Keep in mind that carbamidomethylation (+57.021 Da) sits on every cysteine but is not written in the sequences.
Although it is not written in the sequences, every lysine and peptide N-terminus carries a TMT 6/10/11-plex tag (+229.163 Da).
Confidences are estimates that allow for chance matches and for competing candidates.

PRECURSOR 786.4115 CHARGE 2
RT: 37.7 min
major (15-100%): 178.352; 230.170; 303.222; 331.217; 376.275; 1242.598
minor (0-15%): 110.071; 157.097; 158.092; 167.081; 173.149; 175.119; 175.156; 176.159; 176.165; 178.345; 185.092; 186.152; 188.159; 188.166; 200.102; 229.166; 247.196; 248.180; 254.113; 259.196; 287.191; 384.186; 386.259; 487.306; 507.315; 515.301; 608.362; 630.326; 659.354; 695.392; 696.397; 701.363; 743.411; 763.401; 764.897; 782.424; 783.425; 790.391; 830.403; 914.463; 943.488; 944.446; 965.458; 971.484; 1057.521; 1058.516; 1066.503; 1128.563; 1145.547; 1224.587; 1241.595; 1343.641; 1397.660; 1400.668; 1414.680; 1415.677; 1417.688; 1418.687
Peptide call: TPSSGMSSTMK (secure)
Molecular formula: C59[13C]8H116N14[15N]2O22S2 | Calculated mass: 1570.8101 Da | Bonds covered: 8 of 10 | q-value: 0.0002 | Neutral mass: 1570.808 Da
Ion assignments:
376.28  y1
507.32  y2
608.36  y3
695.39  y4
782.42  y5
1057.52  y8
1241.60  y10
331.22  b1
515.30  b3
659.35  b5
790.39  b6
1224.59  y10-NH3
303.22  a1
487.31  a3
230.17  tag ion

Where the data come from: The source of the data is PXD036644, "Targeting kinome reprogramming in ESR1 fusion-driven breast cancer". The study covers Homo sapiens and Mus musculus. Conditions of this sample: material: patient-derived xenograft tumor; clinical group: ER-positive breast cancer; fraction: 05. Digestion: trypsin. How were the spectra acquired? On LTQ Orbitrap, using HCD.